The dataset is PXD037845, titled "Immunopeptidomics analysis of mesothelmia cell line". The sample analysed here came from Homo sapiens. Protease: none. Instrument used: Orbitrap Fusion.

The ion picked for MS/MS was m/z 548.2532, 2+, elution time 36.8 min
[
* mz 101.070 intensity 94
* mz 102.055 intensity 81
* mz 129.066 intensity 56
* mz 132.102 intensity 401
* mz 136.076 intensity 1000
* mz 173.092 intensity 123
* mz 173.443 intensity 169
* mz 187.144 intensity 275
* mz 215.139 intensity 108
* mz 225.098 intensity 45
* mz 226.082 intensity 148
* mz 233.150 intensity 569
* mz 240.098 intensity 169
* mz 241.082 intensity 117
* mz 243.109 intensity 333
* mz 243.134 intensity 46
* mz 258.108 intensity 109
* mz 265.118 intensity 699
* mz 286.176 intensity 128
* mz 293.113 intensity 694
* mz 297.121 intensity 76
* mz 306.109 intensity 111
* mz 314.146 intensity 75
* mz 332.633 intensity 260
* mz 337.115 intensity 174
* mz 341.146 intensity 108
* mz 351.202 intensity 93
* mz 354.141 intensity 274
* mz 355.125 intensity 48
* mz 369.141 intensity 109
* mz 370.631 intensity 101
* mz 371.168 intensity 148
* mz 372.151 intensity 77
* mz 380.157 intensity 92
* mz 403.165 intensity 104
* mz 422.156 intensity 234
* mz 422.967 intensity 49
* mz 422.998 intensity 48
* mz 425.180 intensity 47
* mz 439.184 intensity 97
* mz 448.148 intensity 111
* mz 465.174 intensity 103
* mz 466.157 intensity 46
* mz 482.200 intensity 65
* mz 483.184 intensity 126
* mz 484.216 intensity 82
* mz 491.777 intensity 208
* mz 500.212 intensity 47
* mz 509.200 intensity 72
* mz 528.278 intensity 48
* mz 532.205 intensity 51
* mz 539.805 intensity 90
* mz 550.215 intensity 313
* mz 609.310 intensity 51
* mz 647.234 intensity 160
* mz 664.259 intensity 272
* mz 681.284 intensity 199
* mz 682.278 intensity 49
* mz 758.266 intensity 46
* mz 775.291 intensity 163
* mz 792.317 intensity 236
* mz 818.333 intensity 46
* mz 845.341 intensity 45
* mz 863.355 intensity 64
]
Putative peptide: YEEQNQATI
Confidence: medium
Runners-up: YEEQNQATL [very low]
The sequence fits with Ile and with Leu.
Observed mass: 1094.492 Da
Interpreted peaks (top candidate): 101.070 (immonium Q) | 102.055 (immonium E) | 132.102 (y1) | 136.076 (immonium Y) | 173.092 (internal-AT) | 215.139 (y2-18) | 233.150 (y2) | 240.098 (internal-EQ-18) | 243.109 (internal-QN) | 258.108 (internal-EQ) | 265.118 (a2) | 286.176 (y3-18) | 293.113 (b2) | 314.146 (internal-NQA) | 354.141 (internal-EQN-18) | 371.168 (internal-QNQ) | 372.151 (internal-EQN) | 422.156 (b3) | 500.212 (internal-EQNQ) | 528.278 (y5-18) | 532.205 (b4-18) | 550.215 (b4) | 647.234 (b5-17) | 664.259 (b5) | 775.291 (b6-17) | 792.317 (b6) | 845.341 (b7-18) | 863.355 (b7)